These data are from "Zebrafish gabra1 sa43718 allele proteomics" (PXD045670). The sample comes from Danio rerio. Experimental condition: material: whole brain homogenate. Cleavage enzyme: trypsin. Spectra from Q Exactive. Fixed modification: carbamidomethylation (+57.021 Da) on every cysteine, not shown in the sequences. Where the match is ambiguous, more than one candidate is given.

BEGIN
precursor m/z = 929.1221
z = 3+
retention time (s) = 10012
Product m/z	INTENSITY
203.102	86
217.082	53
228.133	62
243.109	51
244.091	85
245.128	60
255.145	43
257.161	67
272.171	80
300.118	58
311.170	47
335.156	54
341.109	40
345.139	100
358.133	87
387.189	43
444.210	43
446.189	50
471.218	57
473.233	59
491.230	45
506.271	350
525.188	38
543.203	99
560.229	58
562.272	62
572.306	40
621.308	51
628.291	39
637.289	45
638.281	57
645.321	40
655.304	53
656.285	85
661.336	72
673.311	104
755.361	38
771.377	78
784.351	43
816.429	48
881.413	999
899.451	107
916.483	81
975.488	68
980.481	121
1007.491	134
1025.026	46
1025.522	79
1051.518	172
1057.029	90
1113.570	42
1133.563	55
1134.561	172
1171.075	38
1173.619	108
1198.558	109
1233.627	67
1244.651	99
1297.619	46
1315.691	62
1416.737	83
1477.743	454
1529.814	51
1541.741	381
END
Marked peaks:
272.171,y2 +PR
506.271,y4 +AY
881.413,y7 +PYD
980.481,y8 +V
1051.518,y9 +A
1198.558,y10 +M(+15.99)
1297.619,y11 +V
1541.741,y13 +PF
771.377,y13 2+
899.451,y16 2+ +AGK
1007.491,y18 2+ +TD
1057.029,y19 2+ +V
1113.570,y20 2+ +L
203.102,b2 +TT
446.189,b4 +DQ
560.229,b5 +N
673.311,b6 +L
255.145,y2-NH3
245.128,y4-NH3 2+
1134.561,y10-CH4SO
1233.627,y11-CH4SO
1477.743,y13-CH4SO
975.488,y18-CH4SO 2+
1025.026,y19-CH4SO 2+
300.118,b3-H2O
543.203,b5-NH3
655.304,b6-H2O
656.285,b6-NH3
755.361,b7-NH3
645.321,a6
217.082,int(TD)
228.133,int(NL)
243.109,int(QN)
244.091,int(DQ)
257.161,int(AGK)
345.139,int(TDQ)
358.133,int(DQN)
387.189,int(VTDA)
471.218,int(DQNL)
491.230,int(PFVM(+15.99))
661.336,int(PFVM(+15.99)AV)
1025.522,y19-CH4SO 2+ 13C
Putative peptide: TTDQNLVTDAGKPFVM(+15.99)AVPYDAYPR
Probability: 99%
Alternative assignments: -
Mass error: +0.6 ppm
Matched intensity: 80%
From protein: Titin isoform X1 (ttn.1, A0AC58GHJ4)
Residues: 7279-7303
Measured neutral mass: 2784.344 Da